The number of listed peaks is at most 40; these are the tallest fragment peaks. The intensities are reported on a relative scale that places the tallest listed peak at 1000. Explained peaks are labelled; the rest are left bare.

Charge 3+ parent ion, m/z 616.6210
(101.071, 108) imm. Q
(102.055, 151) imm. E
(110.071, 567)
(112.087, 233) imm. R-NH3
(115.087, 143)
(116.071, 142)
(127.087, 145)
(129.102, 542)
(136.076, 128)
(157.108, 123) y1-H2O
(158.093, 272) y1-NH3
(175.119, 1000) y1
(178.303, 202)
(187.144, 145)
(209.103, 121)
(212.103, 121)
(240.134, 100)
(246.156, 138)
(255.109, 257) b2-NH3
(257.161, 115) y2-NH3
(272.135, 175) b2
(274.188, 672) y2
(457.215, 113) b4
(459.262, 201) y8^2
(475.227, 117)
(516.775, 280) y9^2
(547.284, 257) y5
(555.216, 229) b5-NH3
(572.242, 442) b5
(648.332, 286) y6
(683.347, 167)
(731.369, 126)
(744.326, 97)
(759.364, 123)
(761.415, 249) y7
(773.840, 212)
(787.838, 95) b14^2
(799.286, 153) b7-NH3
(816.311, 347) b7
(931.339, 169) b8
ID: RDGQDEDDRLTGSEVR - near certain
Modified residues: none | Formula: C71H118N26O32 | Monoisotopic mass: 1846.8405 Da | Mass error: +0.3 ppm | Intensity explained: 64% | Bonds covered: 10 of 15 | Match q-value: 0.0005 | Species: Scylla paramamosain | Order not shown by the fragments: R1-D2, G3-Q4, E6-D7, G12-E14

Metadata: Biological source: Scylla paramamosain. The enzyme used for digestion was trypsin. Acquisition details: instrument Orbitrap Fusion Lumos, fragmentation HCD.